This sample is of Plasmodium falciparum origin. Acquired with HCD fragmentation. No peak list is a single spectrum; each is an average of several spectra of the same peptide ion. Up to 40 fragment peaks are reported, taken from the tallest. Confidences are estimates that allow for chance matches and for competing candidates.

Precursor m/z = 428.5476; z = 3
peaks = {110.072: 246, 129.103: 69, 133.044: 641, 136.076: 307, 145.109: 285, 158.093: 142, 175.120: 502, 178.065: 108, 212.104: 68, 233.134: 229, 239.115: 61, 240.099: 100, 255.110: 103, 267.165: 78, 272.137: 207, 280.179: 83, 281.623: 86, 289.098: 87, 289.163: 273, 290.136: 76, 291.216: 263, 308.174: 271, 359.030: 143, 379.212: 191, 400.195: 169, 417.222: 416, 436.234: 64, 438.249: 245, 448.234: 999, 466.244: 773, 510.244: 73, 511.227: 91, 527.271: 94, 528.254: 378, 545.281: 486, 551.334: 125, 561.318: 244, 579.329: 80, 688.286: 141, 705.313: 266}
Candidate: [iTRAQ4plex]-YASIC[Carbamidomethyl]QQNR (99%)
PTMs: an iTRAQ 4-plex tag on the N-terminus and carbamidomethylation on C5
Formula: C50[13C]3H86N17[15N]O17S
Calculated mass: 1282.6210 Da
Share of listed intensity explained: 80%
From protein: Fructose-bisphosphate aldolase (FBPA, Q7KQL9)
Position in protein: 181-189
Species: Plasmodium falciparum
Order taken from the database: none
Fragment ions: 133.044 = immonium C(cam), 136.076 = immonium Y, 145.109 = whole tag, 158.093 = y1-NH3, 175.120 = y1, 272.137 = y2-NH3, 280.179 = a1, 289.098 = int C[Carbamidomethyl]Q, 289.163 = y2, 308.174 = b1, 379.212 = b2, 400.195 = y3-NH3, 417.222 = y3, 438.249 = a3, 448.234 = b3-H2O, 466.244 = b3, 527.271 = y4-H2O, 528.254 = y4-NH3, 545.281 = y4, 551.334 = a4, 561.318 = b4-H2O, 579.329 = b4, 688.286 = y5-NH3, 705.313 = y5